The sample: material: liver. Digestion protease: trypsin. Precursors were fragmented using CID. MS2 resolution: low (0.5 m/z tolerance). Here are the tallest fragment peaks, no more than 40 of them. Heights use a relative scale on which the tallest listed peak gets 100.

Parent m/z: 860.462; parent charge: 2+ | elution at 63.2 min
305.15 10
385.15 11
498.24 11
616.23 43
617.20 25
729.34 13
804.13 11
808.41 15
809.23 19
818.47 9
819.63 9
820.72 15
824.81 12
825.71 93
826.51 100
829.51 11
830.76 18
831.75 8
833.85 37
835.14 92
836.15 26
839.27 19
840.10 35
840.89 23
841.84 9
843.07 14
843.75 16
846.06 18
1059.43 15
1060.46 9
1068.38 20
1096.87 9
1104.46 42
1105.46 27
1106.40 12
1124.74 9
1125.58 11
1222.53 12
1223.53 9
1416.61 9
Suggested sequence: [Carbamidomethyl]-TIILYDTNLPDVSAK (prob. 70%)
Measured neutral mass: 1718.909 Da
Assignments: 305.15 is y(3)+; 385.15 is b(3)+; 498.24 is b(4)+; 616.23 is y(6)+; 729.34 is y(7)+; 1059.43 is y(10)+; 1060.46 is y(10)+ isotope; 1104.46 is b(9)+; 1105.46 is b(9)+ isotope; 1222.53 is y(11)+; 1223.53 is y(11)+ isotope